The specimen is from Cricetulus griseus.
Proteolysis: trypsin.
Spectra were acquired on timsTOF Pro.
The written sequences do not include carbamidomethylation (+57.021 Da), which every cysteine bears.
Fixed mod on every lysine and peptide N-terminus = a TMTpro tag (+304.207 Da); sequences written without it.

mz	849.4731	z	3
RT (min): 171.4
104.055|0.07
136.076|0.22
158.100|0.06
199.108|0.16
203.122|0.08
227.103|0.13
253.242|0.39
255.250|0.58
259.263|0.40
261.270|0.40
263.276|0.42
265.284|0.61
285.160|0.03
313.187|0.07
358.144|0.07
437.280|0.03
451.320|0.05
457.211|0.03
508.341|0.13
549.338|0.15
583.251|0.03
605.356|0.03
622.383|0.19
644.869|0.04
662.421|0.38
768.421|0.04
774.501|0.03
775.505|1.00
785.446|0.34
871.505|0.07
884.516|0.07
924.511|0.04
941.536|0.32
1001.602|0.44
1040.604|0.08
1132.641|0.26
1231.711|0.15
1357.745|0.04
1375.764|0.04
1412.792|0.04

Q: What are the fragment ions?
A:
451.320: y1
508.341: y2
622.383: y3
785.446: y4
884.516: y5
941.536: y6
1040.604: y7
549.338: b2
662.421: b3
775.505: b4
1001.602: b6
1132.641: b7
1231.711: b8
1375.764: b10
605.356: y3-17
768.421: y4-17
924.511: y6-17
1357.745: b10-18
199.108: PE-28 internal
227.103: PE internal
358.144: PEM internal
457.211: PEMV internal
136.076: imm(Y)

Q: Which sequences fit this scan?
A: {"MIILPEMVGSMVGVYNGK": 0.99}

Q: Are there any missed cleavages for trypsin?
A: No, none.

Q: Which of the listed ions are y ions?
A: y1, y2, y3, y4, y5, y6 and y7.